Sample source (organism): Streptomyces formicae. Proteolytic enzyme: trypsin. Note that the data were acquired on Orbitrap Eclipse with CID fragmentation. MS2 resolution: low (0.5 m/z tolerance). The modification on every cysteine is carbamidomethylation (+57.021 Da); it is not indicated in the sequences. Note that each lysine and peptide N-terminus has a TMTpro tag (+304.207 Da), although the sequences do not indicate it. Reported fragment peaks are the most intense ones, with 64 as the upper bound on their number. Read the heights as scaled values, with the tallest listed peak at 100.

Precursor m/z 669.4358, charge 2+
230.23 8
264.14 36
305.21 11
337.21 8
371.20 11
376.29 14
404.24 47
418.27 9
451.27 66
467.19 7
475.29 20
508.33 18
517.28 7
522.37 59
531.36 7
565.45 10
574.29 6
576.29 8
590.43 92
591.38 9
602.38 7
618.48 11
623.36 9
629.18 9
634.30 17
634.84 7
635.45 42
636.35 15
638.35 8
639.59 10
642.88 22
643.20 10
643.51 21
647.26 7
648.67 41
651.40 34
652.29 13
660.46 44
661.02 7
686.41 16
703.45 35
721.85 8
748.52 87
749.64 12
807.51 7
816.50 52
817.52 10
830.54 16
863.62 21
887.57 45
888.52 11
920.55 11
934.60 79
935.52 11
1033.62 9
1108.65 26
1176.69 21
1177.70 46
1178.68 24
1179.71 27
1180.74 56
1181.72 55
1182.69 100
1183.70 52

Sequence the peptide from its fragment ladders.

For the precursor at m/z 669.4358 in charge state 2+, the neutral mass is 1336.857 Da.

Series: y; read from: C-terminus; start: water plus a proton (19.018):
y1 451.27: +432.25 = K(+304.21)
y2 522.37: +71.10 = A
y3 635.45: +113.08 = L/I
y4 748.52: +113.07 = L/I
y5 863.62: +115.10 = D
y6 934.60: +70.98 = A
From the last y ion to the whole peptide (MH+): 403.26 = V with the terminal +304.21

b series | from N-terminus | start H+ (1.007):
b1 404.24: +403.23 = V with the terminal +304.21
b2 475.29: +71.05 = A
b3 590.43: +115.14 = D
b4 703.45: +113.02 = L/I
b5 816.50: +113.05 = L/I
b6 887.57: +71.07 = A
MH+ - H2O - last b ion: 432.28 = K(+304.21)

It matches VADLLAK, which is 1336.858 Da by calculation. The ladders do not distinguish L from I.

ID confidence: confident, 99%
Ions assigned:
b3 590.43
y4 748.52
y6 934.60
y1 451.27
y2 522.37
b5 816.50
b1 404.24
b6 887.57
parent-18^2 660.46
y3 635.45
b4 703.45
y5 863.62
b2 475.29
y3 iso1 636.35
a1 376.29
y4 iso1 749.64
b6 iso1 888.52
y3-17 618.48
y6 iso1 935.52
b5 iso1 817.52
b3 iso1 591.38